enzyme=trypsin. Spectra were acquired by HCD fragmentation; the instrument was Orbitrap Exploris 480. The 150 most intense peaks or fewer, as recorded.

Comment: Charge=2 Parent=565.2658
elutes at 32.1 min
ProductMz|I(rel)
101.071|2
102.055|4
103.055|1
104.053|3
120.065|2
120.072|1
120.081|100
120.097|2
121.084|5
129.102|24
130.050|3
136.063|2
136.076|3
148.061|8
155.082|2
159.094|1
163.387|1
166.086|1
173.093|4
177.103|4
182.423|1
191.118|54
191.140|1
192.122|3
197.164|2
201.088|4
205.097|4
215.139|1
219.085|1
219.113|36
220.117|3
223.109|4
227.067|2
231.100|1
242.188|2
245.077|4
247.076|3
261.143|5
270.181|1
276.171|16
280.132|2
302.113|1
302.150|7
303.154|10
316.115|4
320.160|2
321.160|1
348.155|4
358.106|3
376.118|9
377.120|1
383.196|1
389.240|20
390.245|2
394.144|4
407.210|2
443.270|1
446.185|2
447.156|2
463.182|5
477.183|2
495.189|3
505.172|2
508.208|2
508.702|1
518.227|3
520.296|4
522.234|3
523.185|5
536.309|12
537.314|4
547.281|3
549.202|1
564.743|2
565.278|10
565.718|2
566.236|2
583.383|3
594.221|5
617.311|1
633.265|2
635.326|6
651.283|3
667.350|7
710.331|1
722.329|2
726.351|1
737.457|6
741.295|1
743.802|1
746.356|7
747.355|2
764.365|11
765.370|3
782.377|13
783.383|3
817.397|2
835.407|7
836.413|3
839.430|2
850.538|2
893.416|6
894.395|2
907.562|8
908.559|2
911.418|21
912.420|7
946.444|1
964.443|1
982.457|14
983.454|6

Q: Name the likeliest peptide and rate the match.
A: FAEDMFKLE, 99%

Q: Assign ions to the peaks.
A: 102.055: imm E, 104.053: imm M, 120.081: imm F, 121.084: imm F isotope, 130.050: y1-H2O, 148.061: y1, 173.093: int. AE-CO, 191.118: a2, 192.122: a2 isotope, 201.088: int. AE, 219.113: b2, 220.117: b2 isotope, 227.067: int. ED-H2O, 242.188: int. KL, 245.077: int. ED, 247.076: int. DM, 261.143: y2, 276.171: int. FK, 316.115: int. AED, 320.160: a3, 348.155: b3, 358.106: int. EDM-H2O, 376.118: int. EDM, 377.120: int. EDM isotope, 389.240: y3, 390.245: y3 isotope, 394.144: int. DMF, 407.210: int. MFK, 447.156: int. AEDM, 463.182: b4, 520.296: int. MFKL, 523.185: int. EDMF, 536.309: y4, 537.314: y4 isotope, 594.221: b5, 667.350: y5, 741.295: b6, 764.365: y6-H2O, 765.370: y6-H2O isotope, 782.377: y6, 783.383: y6 isotope, 893.416: y7-H2O, 894.395: y7-NH3, 911.418: y7, 912.420: y7 isotope

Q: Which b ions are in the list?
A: b2, b3, b4, b5 and b6.